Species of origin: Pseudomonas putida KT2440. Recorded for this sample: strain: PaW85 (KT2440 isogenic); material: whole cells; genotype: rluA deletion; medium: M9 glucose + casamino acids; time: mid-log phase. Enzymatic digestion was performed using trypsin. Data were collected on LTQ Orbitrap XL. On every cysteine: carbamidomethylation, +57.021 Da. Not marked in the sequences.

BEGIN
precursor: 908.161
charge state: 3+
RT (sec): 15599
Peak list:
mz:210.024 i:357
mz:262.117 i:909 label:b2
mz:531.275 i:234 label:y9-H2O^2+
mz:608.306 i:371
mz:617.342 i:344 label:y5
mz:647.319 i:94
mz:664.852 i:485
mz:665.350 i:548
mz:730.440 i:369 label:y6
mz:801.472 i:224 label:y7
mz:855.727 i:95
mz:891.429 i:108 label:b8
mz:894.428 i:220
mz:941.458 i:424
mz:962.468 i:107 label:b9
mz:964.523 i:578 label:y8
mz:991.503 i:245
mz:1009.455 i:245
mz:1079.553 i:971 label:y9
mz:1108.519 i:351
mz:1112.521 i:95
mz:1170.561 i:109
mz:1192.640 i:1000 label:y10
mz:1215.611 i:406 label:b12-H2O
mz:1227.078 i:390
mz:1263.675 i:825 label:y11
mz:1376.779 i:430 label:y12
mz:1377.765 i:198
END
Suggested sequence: FNLSNMLAAVATLLALDYALDEILK
ID confidence: 90%
PTMs: none | Formula: C125H204N28O37S | Share of listed intensity explained: 61% | Cleavages seen: 11 of 24 | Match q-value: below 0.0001 | Protein: UDP-N-acetylmuramoyl-L-alanyl-D-glutamate--2,6-diaminopimelate ligase (murE, Q88N81) | Protein's organism: Pseudomonas putida | Order taken from the database: F1-N2, L3-A8, V10-L13, D21-K25